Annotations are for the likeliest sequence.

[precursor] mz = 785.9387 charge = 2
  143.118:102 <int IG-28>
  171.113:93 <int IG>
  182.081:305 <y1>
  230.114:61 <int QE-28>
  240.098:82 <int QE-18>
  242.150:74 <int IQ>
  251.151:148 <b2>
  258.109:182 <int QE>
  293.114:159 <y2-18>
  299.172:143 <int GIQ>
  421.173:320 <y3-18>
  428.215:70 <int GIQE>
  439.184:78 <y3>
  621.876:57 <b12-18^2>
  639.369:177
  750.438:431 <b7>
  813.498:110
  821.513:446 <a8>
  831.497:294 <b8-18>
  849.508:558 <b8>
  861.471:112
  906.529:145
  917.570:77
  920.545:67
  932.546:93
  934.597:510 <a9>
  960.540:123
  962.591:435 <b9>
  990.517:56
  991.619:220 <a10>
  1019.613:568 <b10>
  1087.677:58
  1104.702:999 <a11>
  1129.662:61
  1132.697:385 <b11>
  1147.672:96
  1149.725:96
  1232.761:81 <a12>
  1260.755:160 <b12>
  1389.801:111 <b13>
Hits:
1. LHRAGSKVIGIQEY 99%
Modified residues: none; Error: +0.1 ppm; Matched intensity: 85%; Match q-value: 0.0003; Protein's organism: Caenorhabditis elegans; Residues the ladder does not order: L1-H2, R3-K7

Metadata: Source organism: Caenorhabditis elegans. Protease for the digest: chymotrypsin.